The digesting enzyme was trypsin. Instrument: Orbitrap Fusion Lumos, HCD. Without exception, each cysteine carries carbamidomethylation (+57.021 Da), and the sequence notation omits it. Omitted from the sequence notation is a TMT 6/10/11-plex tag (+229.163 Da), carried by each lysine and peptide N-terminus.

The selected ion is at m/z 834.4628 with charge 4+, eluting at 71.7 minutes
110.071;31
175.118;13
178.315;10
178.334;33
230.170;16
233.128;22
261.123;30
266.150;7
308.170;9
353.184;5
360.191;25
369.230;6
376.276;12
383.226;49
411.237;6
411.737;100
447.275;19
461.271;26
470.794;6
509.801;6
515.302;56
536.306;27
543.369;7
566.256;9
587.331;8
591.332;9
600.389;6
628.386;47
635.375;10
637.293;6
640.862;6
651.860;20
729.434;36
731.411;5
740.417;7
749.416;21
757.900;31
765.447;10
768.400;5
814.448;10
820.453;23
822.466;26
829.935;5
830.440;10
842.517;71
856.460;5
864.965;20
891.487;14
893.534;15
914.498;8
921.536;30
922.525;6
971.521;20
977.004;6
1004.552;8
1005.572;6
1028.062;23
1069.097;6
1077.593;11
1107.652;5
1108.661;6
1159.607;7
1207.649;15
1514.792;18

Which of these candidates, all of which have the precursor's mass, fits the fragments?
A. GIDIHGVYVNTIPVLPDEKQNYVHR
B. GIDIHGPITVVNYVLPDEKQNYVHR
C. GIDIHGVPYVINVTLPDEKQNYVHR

C, peptide GIDIHGVPYVINVTLPDEKQNYVHR. Count of matched b and y ions: 15 for A, 12 for B and 22 for C.

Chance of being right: 0.99
Marked peaks: 110.071 = imm. H, 175.118 = y1, 230.170 = tag ion, 233.128 = internal-PY-28, 261.123 = internal-PY, 308.170 = internal-IHG, 360.191 = internal-VPY, 383.226 = b5(2+), 411.737 = b6(2+), 461.271 = b7(2+), 509.801 = b8(2+), 515.302 = b3, 591.332 = b9(2+), 600.389 = a4, 628.386 = b4, 640.862 = b10(2+), 651.860 = y8(2+), 757.900 = y10(2+), 765.447 = b5, 814.448 = y11(2+), 822.466 = b6, 856.460 = y12-17(2+), 864.965 = y12(2+), 893.534 = a7, 914.498 = y13(2+), 921.536 = b7, 971.521 = y14(2+), 1028.062 = y15(2+), 1077.593 = y16(2+), 1207.649 = y18(2+), 1514.792 = y10